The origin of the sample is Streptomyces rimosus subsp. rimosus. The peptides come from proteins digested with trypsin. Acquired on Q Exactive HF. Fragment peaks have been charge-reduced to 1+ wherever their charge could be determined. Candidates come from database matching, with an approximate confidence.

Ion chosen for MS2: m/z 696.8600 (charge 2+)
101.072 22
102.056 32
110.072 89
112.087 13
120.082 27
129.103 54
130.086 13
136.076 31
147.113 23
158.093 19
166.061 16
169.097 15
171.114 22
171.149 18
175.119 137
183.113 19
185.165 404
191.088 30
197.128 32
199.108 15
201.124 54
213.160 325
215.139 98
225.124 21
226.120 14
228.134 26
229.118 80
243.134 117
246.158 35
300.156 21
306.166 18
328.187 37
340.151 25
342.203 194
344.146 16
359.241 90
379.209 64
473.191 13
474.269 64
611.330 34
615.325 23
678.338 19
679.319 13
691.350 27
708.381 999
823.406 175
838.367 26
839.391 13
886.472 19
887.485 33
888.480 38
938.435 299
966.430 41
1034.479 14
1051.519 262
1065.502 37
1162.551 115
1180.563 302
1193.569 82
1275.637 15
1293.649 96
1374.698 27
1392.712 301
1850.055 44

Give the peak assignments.
ion	m/z
y1	175.119
y2	246.158
y3	359.241
y4	474.269
y5	611.330
y6	708.381
y7	823.406
y8	938.435
y9	1051.519
y10	1180.563
y11	1293.649
b2	213.160
b3	342.203
b9	1034.479
y1-NH3	158.093
y6-NH3	691.350
y10-H2O	1162.551
y11-H2O	1275.637
a2	185.165
precursor	1392.712
int(ID-CO)	201.124
int(LE-CO)	215.139
int(LE-H2O)	225.124
int(ID)	229.118
int(LE)	243.134
int(DLA)	300.156
int(IDD)	344.146
int(EIDD)	473.191
immonium E	102.056
immonium H	110.072
immonium R-NH3	112.087

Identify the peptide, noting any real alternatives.
VLEIDDPHDLAR - firm

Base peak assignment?
m/z 708.381 is y6: the last 6 residues (PHDLAR), charge 1+.